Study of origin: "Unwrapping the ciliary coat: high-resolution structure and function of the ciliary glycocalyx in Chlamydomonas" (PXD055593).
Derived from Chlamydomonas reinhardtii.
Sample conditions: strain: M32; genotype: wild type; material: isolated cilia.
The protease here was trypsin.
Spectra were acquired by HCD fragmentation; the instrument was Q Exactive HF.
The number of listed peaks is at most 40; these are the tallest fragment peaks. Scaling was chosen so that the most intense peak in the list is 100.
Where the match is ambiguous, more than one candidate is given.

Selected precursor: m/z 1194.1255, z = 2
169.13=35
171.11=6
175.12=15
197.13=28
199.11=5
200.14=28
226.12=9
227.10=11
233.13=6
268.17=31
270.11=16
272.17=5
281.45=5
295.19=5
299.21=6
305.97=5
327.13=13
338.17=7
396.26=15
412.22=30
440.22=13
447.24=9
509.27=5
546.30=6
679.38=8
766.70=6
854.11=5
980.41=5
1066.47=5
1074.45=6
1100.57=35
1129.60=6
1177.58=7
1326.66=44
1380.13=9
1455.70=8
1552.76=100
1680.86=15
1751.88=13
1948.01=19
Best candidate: GPDGLPVAKPEPEPQVTEVAGSGR
Match probability: 99%
Mods: none
Theoretical neutral mass: 2386.2129 Da
Precursor mass error: +9.9 ppm
Source protein: Uncharacterized protein (CHLRE_01g025400v5, A0A2K3E6E5)
Position in protein: 3585-3608
Protein's organism: Chlamydomonas reinhardtii
Measured neutral mass: 2386.236 Da
Order not fixed by the main ion series: G1-D3, P6-V7, P12-E13, P14-E18, A20-G23
Fragment annotation:
169.13=35 internal PV-CO
171.11=6 internal GL
175.12=15 y1
197.13=28 internal PV
199.11=5 internal PE-CO
200.14=28 internal AK
226.12=9 internal PQ
227.10=11 internal PE
233.13=6 unknown
268.17=31 internal GLP
270.11=16 b3
272.17=5 unknown
281.45=5 unknown
295.19=5 unknown
299.21=6 internal VAK
305.97=5 unknown
327.13=13 b4
338.17=7 unknown
396.26=15 internal PVAK
412.22=30 a5
440.22=13 b5
447.24=9 y5
509.27=5 unknown
546.30=6 y6
679.38=8 unknown
766.70=6 unknown
854.11=5 unknown
980.41=5 unknown
1066.47=5 unknown
1074.45=6 unknown
1100.57=35 y11
1129.60=6 unknown
1177.58=7 unknown
1326.66=44 y13
1380.13=9 unknown
1455.70=8 y14
1552.76=100 y15
1680.86=15 y16
1751.88=13 y17
1948.01=19 y19